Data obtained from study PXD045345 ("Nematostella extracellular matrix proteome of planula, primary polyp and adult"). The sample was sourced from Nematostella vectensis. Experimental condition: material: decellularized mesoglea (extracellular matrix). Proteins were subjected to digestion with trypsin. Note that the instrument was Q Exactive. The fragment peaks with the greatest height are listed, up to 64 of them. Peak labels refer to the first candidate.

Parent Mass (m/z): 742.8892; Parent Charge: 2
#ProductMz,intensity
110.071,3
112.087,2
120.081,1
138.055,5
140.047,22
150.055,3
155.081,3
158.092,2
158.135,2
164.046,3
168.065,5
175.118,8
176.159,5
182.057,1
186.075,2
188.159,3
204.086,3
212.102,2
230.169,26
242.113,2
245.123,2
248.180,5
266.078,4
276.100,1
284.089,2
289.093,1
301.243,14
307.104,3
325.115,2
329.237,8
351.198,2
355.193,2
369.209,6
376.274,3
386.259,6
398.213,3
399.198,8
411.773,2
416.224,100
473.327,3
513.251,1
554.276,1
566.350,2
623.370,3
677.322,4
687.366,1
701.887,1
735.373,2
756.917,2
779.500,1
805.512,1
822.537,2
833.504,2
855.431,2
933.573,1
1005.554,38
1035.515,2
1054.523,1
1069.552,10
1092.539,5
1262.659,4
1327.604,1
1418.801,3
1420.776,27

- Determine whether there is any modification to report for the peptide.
  Yes. Modification entry: a TMT 6/10/11-plex tag on the N-terminus and oxidation on M4.

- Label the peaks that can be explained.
  416.224: y4 | 1005.554: b9-CH4SO | 230.169: cleaved tag | 301.243: a1 | 1069.552: b9 | 399.198: y4-NH3 | 329.237: b1 | 175.118: y1 | 386.259: b2 | 1092.539: y12-CH4SO | 398.213: y4-H2O | 623.370: b5-CH4SO | 155.081: internal-GP | 242.113: internal-PGS | 833.504: b7-CH4SO | 566.350: b4-CH4SO | 158.092: y1-NH3 | 855.431: y9 | 245.123: y2-NH3 | 1035.515: y11-CH4SO | 112.087: imm. R-NH3 | 687.366: b5

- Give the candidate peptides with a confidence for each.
  [TMT6plex]-VGPM[Oxidation]GPIGDPGSR
Posterior probability: 0.99

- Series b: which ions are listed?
  b1, b2, b5 and b9.

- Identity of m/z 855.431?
  The peak at m/z 855.431 comes from y9, that is, the last 9 residues (GPIGDPGSR), charge 1+.

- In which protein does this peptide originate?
  Uncharacterized protein (NEMVEDRAFT_v1g204742, A7S046), residues 431 to 443.

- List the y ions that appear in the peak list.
  y1, y4 and y9.